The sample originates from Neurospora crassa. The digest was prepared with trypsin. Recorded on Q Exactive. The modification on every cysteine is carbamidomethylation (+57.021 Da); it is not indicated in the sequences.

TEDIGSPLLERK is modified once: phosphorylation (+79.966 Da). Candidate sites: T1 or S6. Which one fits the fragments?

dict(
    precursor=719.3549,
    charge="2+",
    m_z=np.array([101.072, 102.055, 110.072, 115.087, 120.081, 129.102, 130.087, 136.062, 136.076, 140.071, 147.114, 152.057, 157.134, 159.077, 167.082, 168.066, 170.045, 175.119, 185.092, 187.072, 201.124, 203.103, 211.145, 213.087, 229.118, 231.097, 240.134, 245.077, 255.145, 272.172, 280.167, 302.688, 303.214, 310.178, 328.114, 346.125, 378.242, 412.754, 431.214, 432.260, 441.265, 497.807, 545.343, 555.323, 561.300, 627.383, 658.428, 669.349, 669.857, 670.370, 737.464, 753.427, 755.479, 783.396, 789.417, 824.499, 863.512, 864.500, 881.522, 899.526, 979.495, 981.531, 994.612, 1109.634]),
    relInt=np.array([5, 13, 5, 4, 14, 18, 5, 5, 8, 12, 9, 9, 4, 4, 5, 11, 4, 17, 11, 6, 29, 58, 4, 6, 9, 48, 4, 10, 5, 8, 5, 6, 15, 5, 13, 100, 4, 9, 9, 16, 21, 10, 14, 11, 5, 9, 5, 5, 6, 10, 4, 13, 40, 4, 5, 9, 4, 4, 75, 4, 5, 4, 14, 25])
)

The modification sits at S6, so the peptide is TEDIGS[Phospho]PLLERK. Ion evidence (b2 at 231.097, b3 at 346.125 and y8 at 979.495) fits S6, not T1.

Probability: 0.99
Annotation:
  102.06 E immonium
  129.10 y1-18
  130.09 y1-17
  147.11 y1
  201.12 internal DI-28
  203.10 a2
  211.15 internal PL
  213.09 b2-18
  229.12 internal DI
  231.10 b2
  245.08 internal ED
  303.21 y2
  328.11 b3-18
  346.13 b3
  378.24 y6^2+
  412.75 y7-98^2+
  432.26 y3
  441.27 y8-98^2+
  497.81 y9-98^2+
  545.34 y4
  555.32 y10-98^2+
  658.43 y5
  670.37 precursor-98^2+
  737.46 y6-18
  755.48 y6
  824.50 y7-98
  881.52 y8-98
  979.50 y8
  994.61 y9-98
  1109.63 y10-98